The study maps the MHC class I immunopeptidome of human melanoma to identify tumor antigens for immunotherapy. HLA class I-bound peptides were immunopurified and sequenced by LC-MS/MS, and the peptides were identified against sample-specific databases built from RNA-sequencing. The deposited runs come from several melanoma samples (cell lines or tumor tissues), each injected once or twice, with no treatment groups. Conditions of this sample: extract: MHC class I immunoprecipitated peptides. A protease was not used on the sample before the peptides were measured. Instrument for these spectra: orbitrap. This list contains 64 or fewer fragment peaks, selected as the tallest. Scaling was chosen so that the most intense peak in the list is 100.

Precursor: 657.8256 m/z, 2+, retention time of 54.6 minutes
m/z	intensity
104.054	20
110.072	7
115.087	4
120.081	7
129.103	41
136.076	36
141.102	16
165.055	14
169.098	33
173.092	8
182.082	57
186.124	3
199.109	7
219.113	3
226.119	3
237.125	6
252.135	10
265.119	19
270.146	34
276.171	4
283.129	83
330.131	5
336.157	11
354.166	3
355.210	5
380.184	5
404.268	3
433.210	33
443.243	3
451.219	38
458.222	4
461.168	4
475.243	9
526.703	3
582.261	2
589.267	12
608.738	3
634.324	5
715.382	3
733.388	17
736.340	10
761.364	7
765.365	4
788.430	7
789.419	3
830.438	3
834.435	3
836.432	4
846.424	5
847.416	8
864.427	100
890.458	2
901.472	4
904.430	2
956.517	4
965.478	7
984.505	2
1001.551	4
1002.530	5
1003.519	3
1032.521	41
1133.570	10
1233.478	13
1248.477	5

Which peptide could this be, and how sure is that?
KFKDDVMPATY
Match confidence: 0.99

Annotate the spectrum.
104.054 immonium M, 120.081 immonium F, 136.076 immonium Y, 141.102 int(PA-CO), 169.098 int(PA), 173.092 int(AT), 182.082 y1, 252.135 int(PAT-H2O), 265.119 y2-H2O, 270.146 int(PAT), 276.171 b2, 283.129 y2, 330.131 int(DDV), 336.157 y3-H2O, 354.166 y3, 404.268 b3, 433.210 y4-H2O, 451.219 y4, 461.168 int(DDVM), 582.261 y5, 634.324 b5, 715.382 b6-H2O, 733.388 b6, 836.432 a7, 846.424 b7-H2O, 864.427 b7, 1032.521 b9, 1133.570 b10

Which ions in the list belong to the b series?
b2, b3, b5, b6, b7, b9 and b10.

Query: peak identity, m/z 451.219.
At m/z 451.219: y4, corresponding to the last 4 residues (PATY), charge 1+.

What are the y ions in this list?
y1, y2, y3, y4 and y5.

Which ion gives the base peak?
The ion observed at m/z 864.427 is b7. It represents the first 7 residues (KFKDDVM), charge 1+.